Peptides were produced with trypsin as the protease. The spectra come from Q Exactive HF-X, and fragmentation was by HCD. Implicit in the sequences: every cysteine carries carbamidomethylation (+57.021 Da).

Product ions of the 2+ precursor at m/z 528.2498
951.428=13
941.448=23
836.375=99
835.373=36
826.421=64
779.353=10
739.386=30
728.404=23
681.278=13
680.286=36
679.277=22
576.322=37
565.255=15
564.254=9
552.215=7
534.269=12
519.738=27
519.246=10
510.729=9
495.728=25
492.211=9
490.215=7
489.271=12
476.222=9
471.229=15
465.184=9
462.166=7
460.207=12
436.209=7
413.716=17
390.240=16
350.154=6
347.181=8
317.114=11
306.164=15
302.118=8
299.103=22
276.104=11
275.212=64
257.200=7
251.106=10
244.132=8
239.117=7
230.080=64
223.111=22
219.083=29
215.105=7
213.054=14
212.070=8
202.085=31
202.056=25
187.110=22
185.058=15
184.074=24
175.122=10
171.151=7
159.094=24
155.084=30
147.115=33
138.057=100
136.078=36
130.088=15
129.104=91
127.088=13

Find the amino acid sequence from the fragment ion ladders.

The 2+ precursor ion, m/z 528.2498, has neutral mass 1054.485 Da.

y series, read from the C-terminus, starting from water plus a proton (19.018):
y1 147.115: +128.097 = K
y2 275.212: +128.097 = K
y3 390.240: +115.028 = D
y4 576.322: +186.082 = W
y5 739.386: +163.064 = Y
y6 826.421: +87.035 = S
y7 941.448: +115.027 = D
Remaining mass between the last y ion and MH+: 114.04 = N

Take a proton (1.007) as the start and read the b series from the N-terminus:
b2 230.080: +229.073 = a gap that may be D + N (this step gives no order)
b3 317.114: +87.034 = S

The peptide NDSYWDKK is the match, with a theoretical mass of 1054.472 Da.

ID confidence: 0.99
Peak identities: 129.104 (y(1)-H2O), 230.080 (b(2)), 275.212 (y(2)), 826.421 (y(6)), 576.322 (y(4)), 136.078 (immonium Y), 147.115 (y(1)), 202.085 (a(2)), 739.386 (y(5)), 519.738 (prec-NH3²⁺), 159.094 (immonium W), 941.448 (y(7)), 299.103 (b(3)-H2O), 413.716 (y(6)²⁺), 390.240 (y(3)), 471.229 (y(7)²⁺), 130.088 (y(1)-NH3), 213.054 (b(2)-NH3), 317.114 (b(3)), 519.246 (prec-H2O²⁺), 465.184 (internal YWD), 212.070 (b(2)-H2O), 257.200 (y(2)-H2O), 462.166 (b(4)-H2O), 552.215 (internal DSYW)